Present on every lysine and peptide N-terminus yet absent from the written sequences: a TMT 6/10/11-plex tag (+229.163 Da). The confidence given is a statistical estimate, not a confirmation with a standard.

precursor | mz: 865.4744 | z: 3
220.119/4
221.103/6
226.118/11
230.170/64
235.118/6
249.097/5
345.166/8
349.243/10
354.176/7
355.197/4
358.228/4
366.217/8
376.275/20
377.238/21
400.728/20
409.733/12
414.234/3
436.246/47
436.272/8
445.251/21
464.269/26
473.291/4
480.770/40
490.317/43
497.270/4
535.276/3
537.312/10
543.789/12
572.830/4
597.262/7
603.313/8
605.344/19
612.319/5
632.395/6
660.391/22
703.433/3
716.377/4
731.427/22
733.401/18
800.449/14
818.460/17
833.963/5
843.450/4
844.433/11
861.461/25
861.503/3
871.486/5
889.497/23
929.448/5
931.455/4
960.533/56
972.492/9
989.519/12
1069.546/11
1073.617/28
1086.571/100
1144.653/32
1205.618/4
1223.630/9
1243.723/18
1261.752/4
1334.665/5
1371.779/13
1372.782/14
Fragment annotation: 376.275 (y1 +K), 490.317 (y2 +N), 605.344 (y3 +D), 733.401 (y4 +Q), 861.461 (y5 +Q), 989.519 (y6 +Q), 1086.571 (y7 +P), 543.789 (y7++), 1223.630 (y8 +H), 612.319 (y8++), 377.238 (b1 +F), 464.269 (b2 +S), 660.391 (b4 +PV), 731.427 (b5 +A), 818.460 (b6 +S), 889.497 (b7 +A), 960.533 (b8 +A), 1073.617 (b9 +L), 1144.653 (b10 +A), 1243.723 (b11 +V), 1371.779 (b12 +Q), 473.291 (y2-NH3), 716.377 (y4-NH3), 843.450 (y5-H2O), 844.433 (y5-NH3), 972.492 (y6-NH3), 1069.546 (y7-NH3), 535.276 (y7-NH3++), 1205.618 (y8-H2O), 603.313 (y8-H2O++), 1334.665 (y9-NH3), 800.449 (b6-H2O), 871.486 (b7-H2O), 349.243 (a1), 436.272 (a2), 632.395 (a4), 703.433 (a5), 861.503 (a7), 226.118 (int. PQ), 235.118 (int. HP), 354.176 (int. PQQ), 355.197 (int. SPVA), 497.270 (int. PVASAA), 597.262 (int. PQQQD), 230.170 (tag ion), 1372.782 (b12 iso1)
Putative peptide: FSPVASAALAVQHPQQQDNK
Confidence: 0.99
Formula: C109[13C]8H186N30[15N]2O34
Monoisotopic mass: 2593.4018 Da
Cleavages seen: 18 of 19
Source protein: Microtubule-associated protein futsch (futsch, Q9W596)
Protein's organism: Drosophila melanogaster
Precursor neutral mass: 2593.401 Da

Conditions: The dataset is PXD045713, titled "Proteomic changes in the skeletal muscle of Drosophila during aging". Biological source: Drosophila melanogaster. The sample: run type: fraction series; strain: w1118; material: thorax (skeletal muscle), male; mixed conditions: age 1 week and 8 weeks; fraction: 3. Proteolysis was carried out with trypsin. Mass spectrometer: Orbitrap Fusion. Fragmentation method: HCD.